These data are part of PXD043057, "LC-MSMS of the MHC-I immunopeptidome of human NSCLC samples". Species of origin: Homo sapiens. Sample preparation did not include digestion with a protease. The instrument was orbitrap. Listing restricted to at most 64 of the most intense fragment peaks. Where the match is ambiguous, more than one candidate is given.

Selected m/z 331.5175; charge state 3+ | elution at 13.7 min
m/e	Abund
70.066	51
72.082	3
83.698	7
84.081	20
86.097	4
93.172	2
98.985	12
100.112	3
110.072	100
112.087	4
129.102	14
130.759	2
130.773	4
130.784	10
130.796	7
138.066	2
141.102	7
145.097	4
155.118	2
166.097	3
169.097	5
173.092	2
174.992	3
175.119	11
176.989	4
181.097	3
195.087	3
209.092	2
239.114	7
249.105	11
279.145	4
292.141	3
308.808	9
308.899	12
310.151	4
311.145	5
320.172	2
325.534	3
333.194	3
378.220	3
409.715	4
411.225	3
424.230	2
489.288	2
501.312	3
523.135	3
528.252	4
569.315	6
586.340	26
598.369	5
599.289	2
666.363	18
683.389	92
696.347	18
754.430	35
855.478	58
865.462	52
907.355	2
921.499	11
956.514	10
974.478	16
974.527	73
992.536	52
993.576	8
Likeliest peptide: HTAPPTGRR, near certain
Mods: none
Chemical formula: C41H69N17O12
Calculated mass: 991.5312 Da
Bonds covered: 6 of 8
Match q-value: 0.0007
Protein match: Serine/threonine-protein kinase WNK2 (WNK2, Q9Y3S1)
Observed mass: 991.531 Da
Fragment assignments: 175.119 is y1; 489.288 is y4; 586.340 is y5; 683.389 is y6; 754.430 is y7; 855.478 is y8; 239.114 is b2; 310.151 is b3; 409.715 is b8^2; 569.315 is y5-NH3; 666.363 is y6-NH3; 333.194 is y6-H2O^2; 292.141 is b3-H2O; 992.536 is precursor; 141.102 is internal AP-CO; 145.097 is internal TA-CO; 169.097 is internal AP; 173.092 is internal TA; 70.066 is Imm-P; 110.072 is Imm-H; 112.087 is Imm-R-NH3